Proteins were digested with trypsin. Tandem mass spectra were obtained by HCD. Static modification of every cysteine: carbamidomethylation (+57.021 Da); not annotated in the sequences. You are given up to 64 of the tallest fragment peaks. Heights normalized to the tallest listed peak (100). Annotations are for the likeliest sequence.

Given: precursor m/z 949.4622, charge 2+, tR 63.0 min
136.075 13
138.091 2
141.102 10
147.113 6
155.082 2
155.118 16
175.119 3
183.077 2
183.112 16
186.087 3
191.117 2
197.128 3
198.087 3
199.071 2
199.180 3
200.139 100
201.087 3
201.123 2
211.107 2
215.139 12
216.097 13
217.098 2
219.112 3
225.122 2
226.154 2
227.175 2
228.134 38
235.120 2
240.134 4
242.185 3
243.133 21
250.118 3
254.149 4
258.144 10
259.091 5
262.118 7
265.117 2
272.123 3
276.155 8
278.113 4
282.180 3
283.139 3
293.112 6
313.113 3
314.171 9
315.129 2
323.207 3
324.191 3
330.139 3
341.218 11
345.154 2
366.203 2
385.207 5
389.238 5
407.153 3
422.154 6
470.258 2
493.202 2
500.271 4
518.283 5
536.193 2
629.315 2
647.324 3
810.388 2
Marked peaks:
  136.075 imm(Y)
  147.113 y1
  183.077 internal-EA-18
  191.117 internal-AF-28
  198.087 internal-NT-18
  199.180 internal-IL-28
  200.139 a2
  201.087 internal-EA
  211.107 b2-17
  215.139 internal-LE-28
  216.097 internal-NT
  219.112 internal-AF
  225.122 internal-LE-18
  227.175 internal-IL
  228.134 b2
  243.133 internal-LE
  250.118 internal-NY-28
  258.144 y2-18
  259.091 internal-EE
  262.118 internal-FN
  265.117 internal-YE-28
  272.123 internal-EAA
  276.155 y2
  278.113 internal-NY
  293.112 internal-YE
  314.171 internal-LEA
  323.207 b3-18
  324.191 b3-17
  330.139 internal-NTN
  341.218 b3
  385.207 internal-LEAA
  389.238 y3
  407.153 internal-NYE
  422.154 internal-YEE
  470.258 b4
  493.202 internal-NTNY
  500.271 y4-18
  518.283 y4
  629.315 y5-18
  647.324 y5
  810.388 y6
Candidates: {"NILEAAFNTNYEEIEK": "99%"}
Modified residues: none
Formula: C84H128N20O30
Share of listed intensity explained: 79%
Bond coverage: 9 of 15
Residues the ladder does not order: N1-I2, A5-N10